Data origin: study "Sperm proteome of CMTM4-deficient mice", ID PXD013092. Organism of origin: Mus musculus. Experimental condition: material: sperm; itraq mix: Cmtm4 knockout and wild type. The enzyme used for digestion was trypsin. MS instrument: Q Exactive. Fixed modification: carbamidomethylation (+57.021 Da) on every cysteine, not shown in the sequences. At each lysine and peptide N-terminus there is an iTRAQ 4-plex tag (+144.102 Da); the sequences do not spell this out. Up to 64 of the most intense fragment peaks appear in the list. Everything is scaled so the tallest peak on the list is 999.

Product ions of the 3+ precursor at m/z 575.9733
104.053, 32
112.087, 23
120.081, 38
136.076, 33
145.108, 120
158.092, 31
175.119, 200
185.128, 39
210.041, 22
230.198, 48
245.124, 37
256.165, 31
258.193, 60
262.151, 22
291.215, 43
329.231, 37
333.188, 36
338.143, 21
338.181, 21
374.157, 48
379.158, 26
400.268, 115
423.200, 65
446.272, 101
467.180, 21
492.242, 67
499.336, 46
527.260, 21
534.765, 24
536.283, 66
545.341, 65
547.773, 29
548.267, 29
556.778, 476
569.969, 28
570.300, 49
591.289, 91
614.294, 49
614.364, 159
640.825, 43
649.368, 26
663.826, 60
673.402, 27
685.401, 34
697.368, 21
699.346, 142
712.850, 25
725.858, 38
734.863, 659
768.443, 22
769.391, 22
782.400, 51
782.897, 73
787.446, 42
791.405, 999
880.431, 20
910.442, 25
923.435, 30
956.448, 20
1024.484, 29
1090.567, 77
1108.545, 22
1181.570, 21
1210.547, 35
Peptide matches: no reliable match